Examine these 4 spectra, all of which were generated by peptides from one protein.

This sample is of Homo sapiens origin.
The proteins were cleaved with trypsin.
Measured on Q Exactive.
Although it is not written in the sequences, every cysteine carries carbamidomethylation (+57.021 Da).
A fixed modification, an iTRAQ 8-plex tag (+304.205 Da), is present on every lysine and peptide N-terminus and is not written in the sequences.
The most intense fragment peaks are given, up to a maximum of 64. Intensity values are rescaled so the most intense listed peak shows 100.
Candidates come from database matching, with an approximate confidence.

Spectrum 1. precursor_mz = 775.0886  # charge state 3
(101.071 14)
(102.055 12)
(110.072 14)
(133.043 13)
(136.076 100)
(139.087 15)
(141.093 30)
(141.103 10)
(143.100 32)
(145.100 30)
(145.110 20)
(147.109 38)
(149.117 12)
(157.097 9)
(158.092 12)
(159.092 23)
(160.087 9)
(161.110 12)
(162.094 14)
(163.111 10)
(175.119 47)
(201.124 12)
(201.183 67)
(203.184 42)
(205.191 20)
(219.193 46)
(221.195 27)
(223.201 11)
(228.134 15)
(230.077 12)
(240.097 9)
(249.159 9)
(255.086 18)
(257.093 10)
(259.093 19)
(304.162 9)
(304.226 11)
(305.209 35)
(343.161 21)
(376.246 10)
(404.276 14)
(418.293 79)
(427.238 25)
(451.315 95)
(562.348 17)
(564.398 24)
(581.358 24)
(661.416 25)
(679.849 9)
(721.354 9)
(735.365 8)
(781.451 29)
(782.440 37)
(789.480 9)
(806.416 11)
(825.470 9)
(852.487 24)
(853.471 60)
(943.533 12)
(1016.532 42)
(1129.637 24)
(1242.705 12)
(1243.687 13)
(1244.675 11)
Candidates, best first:
1. LYSNAYLNDLAGCIK: 99%
Fragment annotation: [(451.315, "y1"), (564.398, "y2"), (781.451, "y4"), (852.487, "y5"), (418.293, "b1"), (581.358, "b2"), (782.440, "b4"), (853.471, "b5"), (1016.532, "b6"), (825.470, "a5"), (343.161, "LND internal"), (133.043, "immonium C(cam)"), (136.076, "immonium Y"), (305.209, "tag ion")]

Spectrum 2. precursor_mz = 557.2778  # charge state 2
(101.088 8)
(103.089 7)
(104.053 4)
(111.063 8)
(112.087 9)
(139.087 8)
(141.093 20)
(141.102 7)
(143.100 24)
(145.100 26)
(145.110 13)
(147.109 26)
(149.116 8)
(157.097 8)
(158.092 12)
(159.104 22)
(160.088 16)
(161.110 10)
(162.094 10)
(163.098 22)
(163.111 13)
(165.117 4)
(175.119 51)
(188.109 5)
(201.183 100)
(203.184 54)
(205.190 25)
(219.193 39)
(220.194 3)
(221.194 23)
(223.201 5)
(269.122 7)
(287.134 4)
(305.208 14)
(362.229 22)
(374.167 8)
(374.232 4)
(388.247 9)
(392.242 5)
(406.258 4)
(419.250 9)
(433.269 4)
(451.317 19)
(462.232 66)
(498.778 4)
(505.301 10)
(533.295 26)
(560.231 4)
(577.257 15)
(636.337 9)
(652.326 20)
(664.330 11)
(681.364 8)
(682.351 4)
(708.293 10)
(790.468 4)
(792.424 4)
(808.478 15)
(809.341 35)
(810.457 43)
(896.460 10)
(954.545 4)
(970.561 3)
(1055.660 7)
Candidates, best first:
1. TMDASER: 95%
Fragment annotation: [(175.119, "y1"), (462.232, "y4"), (577.257, "y5"), (708.293, "y6"), (406.258, "b1"), (652.326, "b3"), (158.092, "y1-17"), (287.134, "y2-17"), (374.167, "y3-17"), (560.231, "y5-17"), (104.053, "immonium M"), (112.087, "immonium R-17")]

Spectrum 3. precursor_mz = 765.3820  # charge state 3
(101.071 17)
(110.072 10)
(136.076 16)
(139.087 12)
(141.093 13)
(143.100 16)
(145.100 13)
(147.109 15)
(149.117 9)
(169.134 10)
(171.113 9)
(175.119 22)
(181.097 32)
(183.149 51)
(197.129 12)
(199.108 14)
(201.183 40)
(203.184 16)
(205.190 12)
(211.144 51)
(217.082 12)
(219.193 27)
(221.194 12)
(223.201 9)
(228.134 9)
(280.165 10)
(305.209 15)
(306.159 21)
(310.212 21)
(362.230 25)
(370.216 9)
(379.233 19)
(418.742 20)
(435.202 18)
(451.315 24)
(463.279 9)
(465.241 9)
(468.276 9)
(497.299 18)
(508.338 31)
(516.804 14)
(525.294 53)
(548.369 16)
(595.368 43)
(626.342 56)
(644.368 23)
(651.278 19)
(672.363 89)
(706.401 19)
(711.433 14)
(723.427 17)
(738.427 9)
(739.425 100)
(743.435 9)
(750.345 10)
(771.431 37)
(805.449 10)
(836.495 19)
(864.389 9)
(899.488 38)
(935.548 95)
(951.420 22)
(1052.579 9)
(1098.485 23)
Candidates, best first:
1. GYFVQPTVFSNVTDEMR: 99%
Fragment annotation: [(175.119, "y1"), (306.159, "y2"), (435.202, "y3"), (651.278, "y5"), (750.345, "y6"), (864.389, "y7"), (951.420, "y8"), (1098.485, "y9"), (362.230, "b1"), (525.294, "b2"), (672.363, "b3"), (771.431, "b4"), (899.488, "b5"), (497.299, "a2"), (644.368, "a3"), (743.435, "a4"), (101.071, "immonium Q"), (136.076, "immonium Y")]
Apparently also in the isolation window: GTYIPVPIVSELQSGK (3+), giving y1 451.315, b2 463.279, y2 508.338, y3 595.368, b3 626.342, y4 723.427, b4 739.425, b6 935.548

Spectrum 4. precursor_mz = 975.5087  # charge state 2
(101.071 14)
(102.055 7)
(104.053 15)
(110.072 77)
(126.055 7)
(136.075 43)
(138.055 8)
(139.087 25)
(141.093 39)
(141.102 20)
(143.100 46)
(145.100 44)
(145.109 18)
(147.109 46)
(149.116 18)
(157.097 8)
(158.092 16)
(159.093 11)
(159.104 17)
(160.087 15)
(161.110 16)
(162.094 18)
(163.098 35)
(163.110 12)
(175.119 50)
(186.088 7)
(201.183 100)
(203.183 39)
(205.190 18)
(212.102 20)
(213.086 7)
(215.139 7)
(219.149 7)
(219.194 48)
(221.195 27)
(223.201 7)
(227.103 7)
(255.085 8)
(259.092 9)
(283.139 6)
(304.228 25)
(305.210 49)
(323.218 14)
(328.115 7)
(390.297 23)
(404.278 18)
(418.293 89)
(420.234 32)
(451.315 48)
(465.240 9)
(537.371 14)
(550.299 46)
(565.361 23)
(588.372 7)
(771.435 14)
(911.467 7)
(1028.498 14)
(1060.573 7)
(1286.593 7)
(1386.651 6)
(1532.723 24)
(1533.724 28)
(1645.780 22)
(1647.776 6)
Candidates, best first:
1. IFVEESIYDEFVR: 99%
Fragment annotation: [(175.119, "y1"), (550.299, "y4"), (1028.498, "y8"), (1286.593, "y10"), (1532.723, "y12"), (418.293, "b1"), (565.361, "b2"), (158.092, "y1-17"), (390.297, "a1"), (537.371, "a2"), (102.055, "immonium E"), (136.075, "immonium Y"), (305.210, "tag ion"), (1533.724, "y12 13C")]

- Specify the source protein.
  Aldehyde dehydrogenase 1A1 (ALDH1A1, P00352).

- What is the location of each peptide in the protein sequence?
  TMDASER (79-85), LYSNAYLNDLAGCIK (114-128), IFVEESIYDEFVR (309-321), GYFVQPTVFSNVTDEMR (379-395).

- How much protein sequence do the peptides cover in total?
  Sequence coverage is 10% (52 of 501 residues).